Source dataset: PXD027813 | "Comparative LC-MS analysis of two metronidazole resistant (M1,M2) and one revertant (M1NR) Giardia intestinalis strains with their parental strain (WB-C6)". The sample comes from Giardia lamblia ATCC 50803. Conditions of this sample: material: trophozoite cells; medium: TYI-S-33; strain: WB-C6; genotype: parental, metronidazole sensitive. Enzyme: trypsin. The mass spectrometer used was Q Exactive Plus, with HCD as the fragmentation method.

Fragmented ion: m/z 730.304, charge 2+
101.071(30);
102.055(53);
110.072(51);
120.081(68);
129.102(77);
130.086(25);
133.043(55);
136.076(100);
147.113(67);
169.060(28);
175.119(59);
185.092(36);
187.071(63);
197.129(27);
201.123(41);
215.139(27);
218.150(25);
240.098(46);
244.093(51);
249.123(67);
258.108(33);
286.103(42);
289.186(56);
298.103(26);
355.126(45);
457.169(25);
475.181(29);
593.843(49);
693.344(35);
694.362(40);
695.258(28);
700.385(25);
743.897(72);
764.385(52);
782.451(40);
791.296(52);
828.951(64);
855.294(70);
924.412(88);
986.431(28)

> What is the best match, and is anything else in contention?
1. EGEGYC[+57.0215]AC[+57.0215]MIAAK: very strong, 99%

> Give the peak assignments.
a(1) 102.055, y(1)-H2O 129.102, y(1)-NH3 130.086, imm(C(cam)) 133.043, imm(Y) 136.076, y(1) 147.113, b(2)-H2O 169.060, b(2) 187.071, y(2)-NH3 201.123, y(2) 218.150, int(GEG) 244.093, y(3) 289.186, b(3)-H2O 298.103, b(4)-H2O 355.126, y(6) 693.344, y(7) 764.385, y(8) 924.412

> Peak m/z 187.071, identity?
That's b(2) at m/z 187.071, in other words the first 2 residues (EG), charge 1+.